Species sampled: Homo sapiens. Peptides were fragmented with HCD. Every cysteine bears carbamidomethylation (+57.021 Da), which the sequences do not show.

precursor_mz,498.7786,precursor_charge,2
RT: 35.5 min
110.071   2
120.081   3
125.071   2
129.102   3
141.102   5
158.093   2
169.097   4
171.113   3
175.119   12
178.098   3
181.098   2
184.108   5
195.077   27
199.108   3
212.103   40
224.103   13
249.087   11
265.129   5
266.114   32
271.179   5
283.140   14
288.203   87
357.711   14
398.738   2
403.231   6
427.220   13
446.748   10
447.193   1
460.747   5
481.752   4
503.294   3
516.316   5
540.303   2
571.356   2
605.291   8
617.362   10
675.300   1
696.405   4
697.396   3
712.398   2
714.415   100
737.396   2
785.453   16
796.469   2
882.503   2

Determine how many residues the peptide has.
9 residues long.

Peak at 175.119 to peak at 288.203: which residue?
Delta = 113.084; match: leucine or isoleucine (L/I) (residue mass 113.084).

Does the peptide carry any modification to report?
No modifications to list.

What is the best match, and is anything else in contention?
NPAPTIDIR (prob. 99%)

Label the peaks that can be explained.
141.102 = int PA-CO, 158.093 = y1-NH3, 169.097 = int PA, 171.113 = int PT-CO, 175.119 = y1, 181.098 = int PT-H2O, 184.108 = a2, 195.077 = b2-NH3, 199.108 = int PT, 212.103 = b2, 265.129 = b3-H2O, 266.114 = b3-NH3, 271.179 = y2-NH3, 283.140 = b3, 288.203 = y2, 357.711 = y6²⁺, 403.231 = y3, 427.220 = int PTID, 516.316 = y4, 540.303 = int PTIDI, 617.362 = y5, 696.405 = y6-H2O, 714.415 = y6, 785.453 = y7, 882.503 = y8

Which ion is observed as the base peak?
mz=714.415; ion=y6; description=the last 6 residues (PTIDIR), charge 1+